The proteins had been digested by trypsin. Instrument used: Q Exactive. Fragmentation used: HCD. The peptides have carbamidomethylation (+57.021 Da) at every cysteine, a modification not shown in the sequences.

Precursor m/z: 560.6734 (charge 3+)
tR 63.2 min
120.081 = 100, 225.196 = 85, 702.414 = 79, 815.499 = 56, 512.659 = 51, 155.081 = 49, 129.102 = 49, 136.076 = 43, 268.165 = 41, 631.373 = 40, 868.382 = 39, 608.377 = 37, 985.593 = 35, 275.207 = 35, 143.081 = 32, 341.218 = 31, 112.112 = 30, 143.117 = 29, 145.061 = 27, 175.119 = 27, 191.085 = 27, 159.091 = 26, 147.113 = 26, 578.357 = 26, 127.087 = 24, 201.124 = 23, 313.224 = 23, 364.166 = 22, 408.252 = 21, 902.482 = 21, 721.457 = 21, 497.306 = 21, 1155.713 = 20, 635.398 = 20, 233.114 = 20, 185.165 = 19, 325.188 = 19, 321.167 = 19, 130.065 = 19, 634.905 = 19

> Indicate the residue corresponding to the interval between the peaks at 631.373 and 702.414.
Here the gap is 71.041, a match for alanine (A) with its residue mass of 71.037.

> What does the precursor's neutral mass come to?
In daltons, 1678.998, from (m/z − 1.00728) × 3.

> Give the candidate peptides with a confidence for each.
1. SGPGLIGLGIIALQDKK	confident, 99%

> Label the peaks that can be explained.
- y1+, 147.113
- y2+, 275.207
- y5+, 631.373
- y6+, 702.414
- y7+, 815.499
- y7++, 408.252
- y9+, 985.593
- y11+, 1155.713
- y11++, 578.357
- y12++, 634.905
- b2+, 145.061
- y1-H2O+, 129.102
- int PGL, 268.165
- int GPGL, 325.188
- int GLIG, 341.218

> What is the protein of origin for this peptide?
Superkiller complex protein 3 (Skic3, F8VPK0), residues 271 to 287 (shared; other genes: 1).